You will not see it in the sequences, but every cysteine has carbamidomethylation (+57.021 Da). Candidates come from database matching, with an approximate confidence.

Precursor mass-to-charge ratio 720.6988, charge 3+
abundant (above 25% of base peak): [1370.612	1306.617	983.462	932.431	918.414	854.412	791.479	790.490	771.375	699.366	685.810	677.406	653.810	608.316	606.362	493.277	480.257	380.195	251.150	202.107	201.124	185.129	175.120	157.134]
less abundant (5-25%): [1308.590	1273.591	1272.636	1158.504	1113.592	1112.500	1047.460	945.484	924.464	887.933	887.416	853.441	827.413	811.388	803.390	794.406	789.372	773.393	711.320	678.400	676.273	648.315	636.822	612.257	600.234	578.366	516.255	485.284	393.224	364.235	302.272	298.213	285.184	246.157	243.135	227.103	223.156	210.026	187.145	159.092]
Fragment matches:
157.134  a2
175.120  y1
185.129  b2
223.156  internal LH-CO
227.103  internal PE
243.135  internal LE
246.157  y2
251.150  internal LH
298.213  b3
364.235  internal LHL
380.195  internal ELH
393.224  y3
480.257  y4
493.277  internal LELH
600.234  internal PPEEM[+15.9949]
608.316  y5
653.810  y11-CH4SO++
677.406  b6
685.810  y11++
699.366  prec-CH4SO+++
771.375  y6
790.490  b7
854.412  y7-CH4SO
918.414  y7
983.462  y8-CH4SO
1047.460  y8
1112.500  y9-CH4SO
1158.504  y9-H2O
1306.617  y11-CH4SO
1370.612  y11
Proposed sequence: ALLELHLPPEEM[+15.9949]YQSFAR
Chance of being right: 99%
Elemental formula: C98H150N24O29S
Calculated monoisotopic mass: 2159.0721 Da
Precursor error: +1.1 ppm
Matched intensity: 63%
Bonds covered: 12 of 17
Taxon: Ectocarpus siliculosus
Measured neutral mass: 2159.075 Da

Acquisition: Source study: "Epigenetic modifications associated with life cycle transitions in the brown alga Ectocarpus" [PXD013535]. Organism(s): Ectocarpus siliculosus. Sample details: strain: Ec32; material: histones from isolated nuclei; extract: acid-extracted histones, SDS-PAGE gel band, protease digest. The digesting enzyme was trypsin. Recorded with HCD fragmentation (instrument: Q Exactive HF-X).